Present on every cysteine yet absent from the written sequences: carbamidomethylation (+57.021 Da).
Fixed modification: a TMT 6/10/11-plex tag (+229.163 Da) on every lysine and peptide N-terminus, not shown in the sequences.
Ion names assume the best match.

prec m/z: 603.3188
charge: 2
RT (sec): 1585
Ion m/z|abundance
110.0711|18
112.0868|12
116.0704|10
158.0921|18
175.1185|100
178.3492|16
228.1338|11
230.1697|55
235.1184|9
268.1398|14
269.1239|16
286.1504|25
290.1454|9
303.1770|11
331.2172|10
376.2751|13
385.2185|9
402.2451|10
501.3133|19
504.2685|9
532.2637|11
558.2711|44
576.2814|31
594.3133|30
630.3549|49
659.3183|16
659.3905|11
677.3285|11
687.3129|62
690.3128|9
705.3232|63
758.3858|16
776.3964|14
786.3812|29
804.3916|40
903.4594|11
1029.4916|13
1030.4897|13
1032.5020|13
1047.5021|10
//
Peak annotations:
| m/z | ion |
|---|---|
| 175.1185 | y_1 |
| 303.1770 | y_2 |
| 402.2451 | y_3 |
| 501.3133 | y_4 |
| 705.3232 | b_5 |
| 804.3916 | b_6 |
| 903.4594 | b_7 |
| 158.0921 | y_1-NH3 |
| 286.1504 | y_2-NH3 |
| 385.2185 | y_3-NH3 |
| 687.3129 | b_5-H2O |
| 786.3812 | b_6-H2O |
| 677.3285 | a_5 |
| 776.3964 | a_6 |
| 594.3133 | parent-H2O^2+ |
| 228.1338 | int(VQ) |
| 112.0868 | immonium R-NH3 |
| 230.1697 | whole tag |
First choice: SGSEDVVQR
Est. probability: 55%
Next best: SGSDEVVQR, probability 45%
These differ by one swap of neighbours.
Neutral mass: 1204.623 Da

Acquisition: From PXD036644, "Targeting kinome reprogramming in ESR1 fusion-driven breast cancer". The study covers Homo sapiens and Mus musculus. Experimental condition: material: patient-derived xenograft tumor; clinical group: ER-positive breast cancer; fraction: 04. Peptides were generated by digestion with trypsin. Instrument and fragmentation method: LTQ Orbitrap, HCD.